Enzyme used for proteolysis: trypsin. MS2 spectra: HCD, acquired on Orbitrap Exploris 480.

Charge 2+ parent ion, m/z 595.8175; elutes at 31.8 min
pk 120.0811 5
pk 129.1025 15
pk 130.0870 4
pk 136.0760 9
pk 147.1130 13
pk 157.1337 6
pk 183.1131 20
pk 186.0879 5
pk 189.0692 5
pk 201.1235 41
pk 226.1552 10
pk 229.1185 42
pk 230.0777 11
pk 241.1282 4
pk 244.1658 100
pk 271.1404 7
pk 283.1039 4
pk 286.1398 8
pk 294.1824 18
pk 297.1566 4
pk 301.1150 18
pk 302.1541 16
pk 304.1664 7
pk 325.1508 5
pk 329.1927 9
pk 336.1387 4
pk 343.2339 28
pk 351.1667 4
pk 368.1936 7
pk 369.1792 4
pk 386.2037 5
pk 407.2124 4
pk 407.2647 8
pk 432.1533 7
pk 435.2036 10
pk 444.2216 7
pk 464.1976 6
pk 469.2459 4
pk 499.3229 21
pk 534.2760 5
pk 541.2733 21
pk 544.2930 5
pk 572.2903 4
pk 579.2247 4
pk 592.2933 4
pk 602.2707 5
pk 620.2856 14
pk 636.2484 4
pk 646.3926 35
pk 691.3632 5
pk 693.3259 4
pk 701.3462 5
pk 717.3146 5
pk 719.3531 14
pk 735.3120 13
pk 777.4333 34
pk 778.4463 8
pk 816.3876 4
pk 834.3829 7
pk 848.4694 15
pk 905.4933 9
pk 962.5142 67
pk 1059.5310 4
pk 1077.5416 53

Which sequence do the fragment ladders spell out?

The precursor appears at m/z 595.8175 with charge 2+; its neutral mass is 1189.620 Da.

y ions, from the C-terminus, starting at water plus a proton (19.018):
y1 147.1130: +128.0952 = K
y2 244.1658: +97.0528 = P
y3 343.2339: +99.0681 = V
y 499.3229: +156.0890 = a gap that fits R, or G + V (order open)
y 646.3926: +147.0697 = F
y 777.4333: +131.0407 = M
y 848.4694: +71.0361 = A
y 905.4933: +57.0239 = G
y 962.5142: +57.0209 = G
y 1077.5416: +115.0274 = D
From the last y ion to the intact peptide (MH+): 113.09 = L/I

b-ion ladder, read starting at the N-terminus, from a single proton (1.007):
b2 229.1185: +228.1112 = a gap that fits D + L/I, or E + V, or M + P (order open)
b3 286.1398: +57.0213 = G

Sequence with mass gaps: LDGGAMF{156.0890}VPK. L stands for leucine or isoleucine, which have the same mass.

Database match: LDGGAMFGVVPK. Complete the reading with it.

156.0890: GV, 156.090 by calculation
The whole peptide comes to 1189.617 Da, against 1189.620 measured.

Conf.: confident
Identified fragments: y1 = 147.1130; y2 = 244.1658; y3 = 343.2339; y5 = 499.3229; y6 = 646.3926; y7 = 777.4333; y8 = 848.4694; y9 = 905.4933; y10 = 962.5142; y11 = 1077.5416; b2 = 229.1185; b3 = 286.1398; y1-H2O = 129.1025; y1-NH3 = 130.0870; y2-H2O = 226.1552; y11-H2O = 1059.5310; b4-H2O = 325.1508; a2 = 201.1235; internal GGA = 186.0879; internal DGG = 230.0777; internal DGGA = 301.1150; internal FGV = 304.1664; internal MFG = 336.1387; internal MFGV = 435.2036; immonium F = 120.0811